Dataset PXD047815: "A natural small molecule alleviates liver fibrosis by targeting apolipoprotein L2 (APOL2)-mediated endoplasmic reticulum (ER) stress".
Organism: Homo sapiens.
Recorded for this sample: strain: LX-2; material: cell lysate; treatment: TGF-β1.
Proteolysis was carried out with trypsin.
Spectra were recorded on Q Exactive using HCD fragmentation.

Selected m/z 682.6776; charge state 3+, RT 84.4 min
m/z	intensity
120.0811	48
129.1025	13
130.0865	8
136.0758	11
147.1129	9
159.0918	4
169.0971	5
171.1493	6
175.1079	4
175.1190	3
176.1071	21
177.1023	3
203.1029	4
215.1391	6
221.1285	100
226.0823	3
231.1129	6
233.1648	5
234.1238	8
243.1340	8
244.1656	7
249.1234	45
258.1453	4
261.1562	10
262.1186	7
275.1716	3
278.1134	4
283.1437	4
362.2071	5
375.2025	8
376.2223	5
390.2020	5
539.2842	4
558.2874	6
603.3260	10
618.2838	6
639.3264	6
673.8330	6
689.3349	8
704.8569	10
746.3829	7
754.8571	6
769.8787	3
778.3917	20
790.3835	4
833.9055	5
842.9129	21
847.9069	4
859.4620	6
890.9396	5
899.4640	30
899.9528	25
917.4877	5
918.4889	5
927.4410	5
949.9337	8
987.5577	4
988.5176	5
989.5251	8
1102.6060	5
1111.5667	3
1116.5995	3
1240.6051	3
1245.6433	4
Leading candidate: TFLEFYEEKIKNNENK
P(correct): 0.99
Runners-up: none
Modified residues: none
Molecular formula: C93H140N22O30
Calculated mass: 2045.0106 Da
Precursor error: +0.2 ppm
Matched intensity: 59%
Backbone bonds with an ion: 13 of 15
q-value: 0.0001
Source protein: mRNA cap guanine-N(7) methyltransferase (RNMT, O43148)
Order not fixed by the main ion series: T1-F2
Fragment matches: 221.1285 is a2, 120.0811 is imm F, 249.1234 is b2, 842.9129 is y13++, 778.3917 is y12++, 129.1025 is y1-H2O, 136.0758 is imm Y, 704.8569 is y11++, 261.1562 is y2, 147.1129 is y1, 243.1340 is int(LE), 130.0865 is y1-NH3, 746.3829 is y6, 618.2838 is y5, 859.4620 is y7, 215.1391 is int(LE-CO), 231.1129 is b2-H2O, 833.9055 is y13-H2O++, 362.2071 is b3, 390.2020 is y3, 890.9396 is y14-NH3++, 258.1453 is int(EK), 987.5577 is y8, 1245.6433 is y10, 1116.5995 is y9, 769.8787 is y12-NH3++